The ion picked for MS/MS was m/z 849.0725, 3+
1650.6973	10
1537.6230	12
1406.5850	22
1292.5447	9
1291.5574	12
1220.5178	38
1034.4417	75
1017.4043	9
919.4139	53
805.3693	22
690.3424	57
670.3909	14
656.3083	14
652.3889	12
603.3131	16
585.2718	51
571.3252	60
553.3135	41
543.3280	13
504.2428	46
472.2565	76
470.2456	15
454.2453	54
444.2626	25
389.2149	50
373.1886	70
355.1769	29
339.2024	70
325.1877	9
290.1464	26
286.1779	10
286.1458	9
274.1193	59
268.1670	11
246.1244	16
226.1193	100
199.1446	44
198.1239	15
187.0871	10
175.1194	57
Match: VVSWVVPQLMDAWDNDSVDVDR [very strong]
Mods: none
Formula: C112H169N29O37S
Precursor mass error: +0.1 ppm
Source protein: Uncharacterized protein (SMACR_02856, A0A8S8ZPR3)
Protein's organism: Sordaria macrospora
Measured neutral mass: 2544.196 Da
Fragment ions: y1 at 175.1194, y2 at 290.1464, y3 at 389.2149, y4 at 504.2428, y5 at 603.3131, y6 at 690.3424, y7 at 805.3693, y8 at 919.4139, y9 at 1034.4417, y10 at 1220.5178, y11 at 1291.5574, y12 at 1406.5850, y13 at 1537.6230, y14 at 1650.6973, b2 at 199.1446, b3 at 286.1779, b4 at 472.2565, b5 at 571.3252, b6 at 670.3909, b3-H2O at 268.1670, b4-H2O at 454.2453, b5-H2O at 553.3135, b6-H2O at 652.3889, a4 at 444.2626, a5 at 543.3280, int(PQ-CO) at 198.1239, int(PQ) at 226.1193, int(SW-CO) at 246.1244, int(SW) at 274.1193, int(VPQ) at 325.1877, int(PQL) at 339.2024, int(VSW-H2O) at 355.1769, int(VSW) at 373.1886, int(PQLM) at 470.2456, int(PQLMD) at 585.2718, int(PQLMDA) at 656.3083

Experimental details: The biological source of the sample is Sordaria macrospora. Sample conditions: material: mycelium, biotin affinity-enriched proteins; medium: Biomalt maize medium. Proteolysis was carried out with trypsin. What were the spectra measured on? Q Exactive HF. These are deconvoluted peaks, so an ion of higher charge, the precursor included, can appear at its 1+ m/z.